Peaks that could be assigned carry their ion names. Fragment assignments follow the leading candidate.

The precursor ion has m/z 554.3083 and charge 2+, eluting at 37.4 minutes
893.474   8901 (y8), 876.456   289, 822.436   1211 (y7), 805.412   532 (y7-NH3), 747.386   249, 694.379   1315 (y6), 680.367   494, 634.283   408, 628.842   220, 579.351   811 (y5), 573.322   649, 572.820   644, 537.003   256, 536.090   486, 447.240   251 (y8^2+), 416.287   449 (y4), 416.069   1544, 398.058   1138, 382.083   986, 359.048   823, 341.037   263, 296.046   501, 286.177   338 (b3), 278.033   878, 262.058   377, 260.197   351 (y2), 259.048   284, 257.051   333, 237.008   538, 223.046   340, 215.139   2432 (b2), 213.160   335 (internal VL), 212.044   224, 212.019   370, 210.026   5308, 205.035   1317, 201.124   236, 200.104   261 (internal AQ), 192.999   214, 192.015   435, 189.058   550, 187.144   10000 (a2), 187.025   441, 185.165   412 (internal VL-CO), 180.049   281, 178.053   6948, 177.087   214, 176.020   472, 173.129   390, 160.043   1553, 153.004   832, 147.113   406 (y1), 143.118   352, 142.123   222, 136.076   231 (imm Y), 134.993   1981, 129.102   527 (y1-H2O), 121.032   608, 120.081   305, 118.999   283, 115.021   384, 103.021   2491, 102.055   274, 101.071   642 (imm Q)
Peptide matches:
  TIAQDYGVLK (99%)
Modifications: none | Formula: C50H82N12O16 | Monoisotopic mass: 1106.5972 Da | Precursor error: +4.4 ppm | Matched intensity: 43% | Bond coverage: 7 of 9 | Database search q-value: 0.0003 | Protein match: Peroxiredoxin-1 (PRDX1, Q06830) | Position in protein: 111-120 | Species: Homo sapiens | Precursor neutral mass: 1106.602 Da | Residues whose order the peaks leave open: T1-I2, G7-V8

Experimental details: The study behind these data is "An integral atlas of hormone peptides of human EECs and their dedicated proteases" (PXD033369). The material is from Homo sapiens. Digestion of the proteins employed trypsin. What were the spectra measured on? Orbitrap Exploris 480.